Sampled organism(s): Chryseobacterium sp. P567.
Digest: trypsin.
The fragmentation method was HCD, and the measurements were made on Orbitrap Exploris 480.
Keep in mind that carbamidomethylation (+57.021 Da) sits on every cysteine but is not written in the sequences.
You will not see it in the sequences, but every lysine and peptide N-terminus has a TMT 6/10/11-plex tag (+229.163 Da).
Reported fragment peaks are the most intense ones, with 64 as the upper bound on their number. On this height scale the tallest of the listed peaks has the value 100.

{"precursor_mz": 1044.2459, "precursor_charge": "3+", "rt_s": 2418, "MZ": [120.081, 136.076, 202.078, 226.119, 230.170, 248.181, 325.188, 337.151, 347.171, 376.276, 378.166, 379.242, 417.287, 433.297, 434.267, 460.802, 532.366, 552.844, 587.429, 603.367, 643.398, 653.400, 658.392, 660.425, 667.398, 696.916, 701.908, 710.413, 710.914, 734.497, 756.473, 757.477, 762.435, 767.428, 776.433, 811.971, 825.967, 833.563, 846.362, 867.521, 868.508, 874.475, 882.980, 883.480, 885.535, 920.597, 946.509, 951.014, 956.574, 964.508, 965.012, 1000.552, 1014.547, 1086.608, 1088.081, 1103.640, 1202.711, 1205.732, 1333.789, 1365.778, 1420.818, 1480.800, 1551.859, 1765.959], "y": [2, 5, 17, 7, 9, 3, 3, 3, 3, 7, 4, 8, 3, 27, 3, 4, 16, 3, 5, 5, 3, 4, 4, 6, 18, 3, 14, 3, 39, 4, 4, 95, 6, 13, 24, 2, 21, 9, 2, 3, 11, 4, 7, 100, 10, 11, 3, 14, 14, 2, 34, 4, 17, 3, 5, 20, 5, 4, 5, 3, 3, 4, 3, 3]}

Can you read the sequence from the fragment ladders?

The precursor ion (m/z 1044.2459, charge 3+) has a neutral mass of 3129.716 Da.

Reading the y ions from the C-terminus, with water plus a proton (19.018) as the start:
y1 376.276: +357.258 = K(+229.16)
y2 433.297: +57.021 = G
y3 532.366: +99.069 = V
y4 660.425: +128.059 = Q
y5 757.477: +97.052 = P
y6 885.535: +128.058 = Q
y7 956.574: +71.039 = A
y8 1103.640: +147.066 = F
y9 1202.711: +99.071 = V
y10 1365.778: +163.067 = Y
y11 1480.800: +115.022 = D
MH+ - last y ion: 1649.92 = residues left unassigned

The b ions, taken from the N-terminus, build up from a proton (1.007):
b1 587.429: +586.422 = K(+229.16) with the terminal +229.16
b2 734.497: +147.068 = F
b3 833.563: +99.066 = V
b4 920.597: +87.034 = S
b ion 1205.732: +285.135 = possibly E + R, or V + W (order not shown)
b ion 1333.789: +128.057 = Q
b ion 1420.818: +87.029 = S
b ion 1551.859: +131.041 = M
b ion 1765.959: +214.100 = possibly D + V (order not shown)

The complement of y 1480.800 lies 99.07 from b 1551.859: V

Putting the steps together: KFVS(285.135 Da)QSMVDYVFAQPQVGK. This is not a full sequence.

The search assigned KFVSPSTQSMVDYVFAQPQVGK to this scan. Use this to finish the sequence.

The gap of 285.135 is PST, calculated 285.132.
Total: 3129.714 Da calculated, 3129.716 Da from the precursor.

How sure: secure, 99%
Explained peaks:
mz,ion
120.08,immonium F
136.08,immonium Y
226.12,QP internal
230.17,intact tag
325.19,PQV internal
347.17,FAQ internal
376.28,y1
378.17,VDY internal
379.24,y5^2
417.29,b3^2
433.30,y2
460.80,b4^2
532.37,y3
552.84,b6^2
587.43,b1
603.37,b7^2
643.40,y4-17
658.39,b8-18^2
660.43,y4
667.40,b8^2
701.91,b9-18^2
710.91,b9^2
734.50,b2
757.48,y5
767.43,b10-18^2
776.43,b10^2
825.97,b11^2
833.56,b3
868.51,y6-17
874.48,b12-18^2
883.48,b12^2
885.54,y6
920.60,b4
956.57,y7
965.01,b13^2
1014.55,b14^2
1086.61,y8-17
1088.08,b15^2
1103.64,y8
1202.71,y9
1205.73,b7
1333.79,b8
1365.78,y10
1420.82,b9
1480.80,y11
1551.86,b10
1765.96,b12